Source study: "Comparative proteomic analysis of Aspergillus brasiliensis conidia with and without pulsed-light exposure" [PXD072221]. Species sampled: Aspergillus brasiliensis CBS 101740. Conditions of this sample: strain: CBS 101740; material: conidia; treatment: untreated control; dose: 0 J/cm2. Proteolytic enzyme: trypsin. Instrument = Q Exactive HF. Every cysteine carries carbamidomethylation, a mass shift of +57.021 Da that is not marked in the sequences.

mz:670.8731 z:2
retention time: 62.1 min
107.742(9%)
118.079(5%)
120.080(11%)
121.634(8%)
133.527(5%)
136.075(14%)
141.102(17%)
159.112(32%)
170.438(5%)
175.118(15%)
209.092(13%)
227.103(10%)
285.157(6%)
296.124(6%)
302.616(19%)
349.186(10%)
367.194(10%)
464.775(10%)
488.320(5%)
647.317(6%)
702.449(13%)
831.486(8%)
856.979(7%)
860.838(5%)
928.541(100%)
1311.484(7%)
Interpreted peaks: 175.118 -> y1, 488.320 -> y4, 702.449 -> y6, 831.486 -> y7, 928.541 -> y8, 464.775 -> y8^2+, 227.103 -> b2, 209.092 -> b2-H2O, 296.124 -> b3-H2O
Sequence: EPSVPETISILR, probability 99%
Mods: none; Precursor mass error: -2.3 ppm; Share of listed intensity explained: 51%; Protein: Clp R domain-containing protein (ASPBRDRAFT_442369, A0A1L9URA5); Protein's organism: Aspergillus brasiliensis